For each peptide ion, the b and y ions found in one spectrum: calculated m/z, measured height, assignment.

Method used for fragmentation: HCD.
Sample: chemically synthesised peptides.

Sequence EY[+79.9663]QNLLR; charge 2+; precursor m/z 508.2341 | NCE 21
175.1190, 57% (y(1)); 288.2030, 100% (y(2))
322.1979, 1% (y(5)(2+)); 373.0795, 30% (b(2))
401.2871, 41% (y(3)); 501.1381, 4% (b(3))
515.3300, 56% (y(4)); 615.1810, 3% (b(4))
643.3886, 33% (y(5)); 728.2651, 7% (b(5))
841.3492, 4% (b(6)); 886.4183, 4% (y(6))

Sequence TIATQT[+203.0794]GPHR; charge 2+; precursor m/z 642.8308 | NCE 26
175.1190, 13% (y(1)); 215.1390, 100% (b(2))
286.1761, 30% (b(3)); 409.2306, 10% (y(3))
466.2521, 32% (y(4)); 535.7649, 32% (y(8)(2+))
770.3792, 14% (y(5)); 999.4854, 36% (y(7))
1070.5225, 100% (y(8))

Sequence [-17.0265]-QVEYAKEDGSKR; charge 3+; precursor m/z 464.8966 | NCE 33
175.1190, 25% (y(1)); 195.6266, 8% (y(3)(2+))
211.1077, 31% (b(2)); 224.1373, 47% (y(4)(2+))
281.6508, 17% (y(5)(2+)); 303.2139, 8% (y(2))
340.1503, 17% (b(3)); 346.1721, 6% (y(6)(2+))
390.2459, 8% (y(3)); 410.2196, 72% (y(7)(2+))
445.7382, 100% (y(8)(2+)); 447.2674, 49% (y(4))
503.2137, 7% (b(4)); 527.2698, 89% (y(9)(2+))
562.2944, 46% (y(5)); 591.7911, 50% (y(10)(2+))
691.3369, 79% (y(6)); 819.4319, 22% (y(7))
831.3883, 3% (b(7)); 890.4690, 10% (y(8))
946.4153, 6% (b(8))